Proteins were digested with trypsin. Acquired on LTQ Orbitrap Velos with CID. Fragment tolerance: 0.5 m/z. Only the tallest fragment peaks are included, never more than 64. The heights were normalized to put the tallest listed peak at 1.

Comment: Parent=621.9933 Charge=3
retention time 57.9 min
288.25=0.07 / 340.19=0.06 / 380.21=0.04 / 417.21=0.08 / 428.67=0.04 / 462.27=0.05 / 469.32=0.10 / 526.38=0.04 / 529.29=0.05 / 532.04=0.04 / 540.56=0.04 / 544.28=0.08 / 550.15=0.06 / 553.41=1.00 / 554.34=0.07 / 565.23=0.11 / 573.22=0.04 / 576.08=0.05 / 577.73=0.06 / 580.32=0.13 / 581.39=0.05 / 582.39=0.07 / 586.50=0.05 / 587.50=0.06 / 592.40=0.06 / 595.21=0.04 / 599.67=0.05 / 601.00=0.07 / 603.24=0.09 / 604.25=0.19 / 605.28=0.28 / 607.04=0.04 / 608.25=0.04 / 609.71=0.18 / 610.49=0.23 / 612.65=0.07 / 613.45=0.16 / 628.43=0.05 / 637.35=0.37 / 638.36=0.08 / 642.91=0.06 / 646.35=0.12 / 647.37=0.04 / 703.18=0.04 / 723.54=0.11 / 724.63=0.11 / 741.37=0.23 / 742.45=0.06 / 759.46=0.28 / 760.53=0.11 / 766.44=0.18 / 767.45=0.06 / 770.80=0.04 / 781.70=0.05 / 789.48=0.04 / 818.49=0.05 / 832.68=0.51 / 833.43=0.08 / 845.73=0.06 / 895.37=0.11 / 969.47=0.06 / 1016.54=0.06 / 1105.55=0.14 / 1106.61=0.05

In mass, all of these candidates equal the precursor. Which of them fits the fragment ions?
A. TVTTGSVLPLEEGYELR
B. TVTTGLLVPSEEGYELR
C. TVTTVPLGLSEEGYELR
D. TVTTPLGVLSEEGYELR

Choice A (TVTTGSVLPLEEGYELR). How many b and y ions match? 15 for A, 13 for B, 10 for C and 10 for D.

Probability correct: 98%
Assignments:
* 288.25 = y(2)
* 417.21 = y(3)
* 580.32 = y(4)
* 637.35 = y(5)
* 766.44 = y(6)
* 895.37 = y(7)
* 1105.55 = y(9)
* 553.41 = y(9)^2
* 609.71 = y(10)^2
* 832.68 = y(15)^2
* 646.35 = b(7)
* 759.46 = b(8)
* 380.21 = b(8)^2
* 642.91 = b(13)^2
* 529.29 = b(6)-18
* 628.43 = b(7)-18
* 741.37 = b(8)-18
* 605.28 = b(12)-18^2
* 581.39 = y(4)+i
* 638.36 = y(5)+i
* 647.37 = b(7)+i
* 742.45 = b(8)-18+i
* 760.53 = b(8)+i
* 767.45 = y(6)+i
* 1106.61 = y(9)+i